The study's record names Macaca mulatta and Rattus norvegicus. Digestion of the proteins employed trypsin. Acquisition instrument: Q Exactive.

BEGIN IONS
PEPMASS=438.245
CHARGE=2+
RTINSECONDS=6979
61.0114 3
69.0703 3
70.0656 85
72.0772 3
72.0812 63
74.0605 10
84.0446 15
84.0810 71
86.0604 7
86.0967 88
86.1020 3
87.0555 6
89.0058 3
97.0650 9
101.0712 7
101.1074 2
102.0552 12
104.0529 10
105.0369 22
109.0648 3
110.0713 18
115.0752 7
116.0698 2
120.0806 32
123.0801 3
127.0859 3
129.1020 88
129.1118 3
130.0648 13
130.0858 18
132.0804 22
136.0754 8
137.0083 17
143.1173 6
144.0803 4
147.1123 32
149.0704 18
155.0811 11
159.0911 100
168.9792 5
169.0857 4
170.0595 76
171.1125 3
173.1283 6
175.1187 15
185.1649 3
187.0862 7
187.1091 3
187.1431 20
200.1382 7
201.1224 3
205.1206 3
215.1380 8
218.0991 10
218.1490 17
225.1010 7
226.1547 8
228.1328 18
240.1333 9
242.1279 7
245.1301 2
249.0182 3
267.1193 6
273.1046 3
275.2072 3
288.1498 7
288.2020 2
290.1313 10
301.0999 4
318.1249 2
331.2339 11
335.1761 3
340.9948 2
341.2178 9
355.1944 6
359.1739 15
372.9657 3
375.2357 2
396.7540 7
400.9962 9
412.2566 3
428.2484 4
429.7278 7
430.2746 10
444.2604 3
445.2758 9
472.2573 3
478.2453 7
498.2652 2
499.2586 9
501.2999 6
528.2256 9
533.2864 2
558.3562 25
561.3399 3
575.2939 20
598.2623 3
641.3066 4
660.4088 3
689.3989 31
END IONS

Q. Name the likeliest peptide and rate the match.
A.
  WMLNLAK	very high

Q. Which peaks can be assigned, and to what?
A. 84.0810 = Imm-K-NH3, 86.0967 = Imm-L/I, 87.0555 = Imm-N, 101.1074 = Imm-K, 104.0529 = Imm-M, 129.1020 = y1-H2O, 130.0858 = y1-NH3, 147.1123 = y1, 159.0911 = Imm-W, 200.1382 = y2-H2O, 201.1224 = y2-NH3, 218.1490 = y2, 290.1313 = a2, 318.1249 = b2, 331.2339 = y3, 341.2178 = internal LNL, 359.1739 = internal MLN, 412.2566 = internal LNLA, 428.2484 = y4-NH3, 429.7278 = prec-NH3++, 445.2758 = y4, 472.2573 = internal MLNL, 528.2256 = b4-NH3, 558.3562 = y5, 641.3066 = b5-NH3, 689.3989 = y6

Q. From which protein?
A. 2',3'-cyclic-nucleotide 3'-phosphodiesterase (CNP, A0A5K1UN37, Macaca mulatta), residues 458 to 464 (not unique: other genes encoding it, 1).